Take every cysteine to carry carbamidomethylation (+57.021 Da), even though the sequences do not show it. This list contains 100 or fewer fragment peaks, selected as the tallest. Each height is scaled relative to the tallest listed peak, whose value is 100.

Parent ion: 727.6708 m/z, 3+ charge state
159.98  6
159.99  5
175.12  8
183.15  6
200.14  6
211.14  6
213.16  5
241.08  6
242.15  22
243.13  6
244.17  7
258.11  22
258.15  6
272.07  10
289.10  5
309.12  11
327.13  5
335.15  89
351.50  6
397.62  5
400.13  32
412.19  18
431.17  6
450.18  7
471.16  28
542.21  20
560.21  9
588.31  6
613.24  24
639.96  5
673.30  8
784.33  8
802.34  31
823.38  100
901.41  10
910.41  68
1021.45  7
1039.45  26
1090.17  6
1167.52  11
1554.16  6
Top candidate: ECQAALEVLQESPLYDCR [99%]
Mods: only the fixed ones | Calculated mass: 2179.9878 Da | Precursor error: +1.3 ppm | Species: Homo sapiens
Identified fragments: 175.12 y1 | 183.15 PL-CO internal | 211.14 PL internal | 213.16 VL internal | 242.15 LQ internal | 243.13 LE internal | 258.11 QE internal | 272.07 b2-H2O | 289.10 CQ internal | 335.15 y2 | 400.13 b3-H2O | 412.19 y6++ | 431.17 CQAA internal | 450.18 y3 | 471.16 b4-H2O | 542.21 b5-H2O | 560.21 b5 | 613.24 y4 | 673.30 b6 | 784.33 b7-H2O | 802.34 b7 | 823.38 y6 | 901.41 b8 | 910.41 y7 | 1021.45 y8-H2O | 1039.45 y8 | 1167.52 y9

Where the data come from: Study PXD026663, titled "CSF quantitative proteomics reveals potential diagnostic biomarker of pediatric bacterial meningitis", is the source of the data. Sampled organism(s): Homo sapiens. Sample conditions: material: cerebrospinal fluid. Proteins were cut into peptides with trypsin. Which instrument? Q Exactive. The software merged each recognised isotope cluster into one peak at charge 1.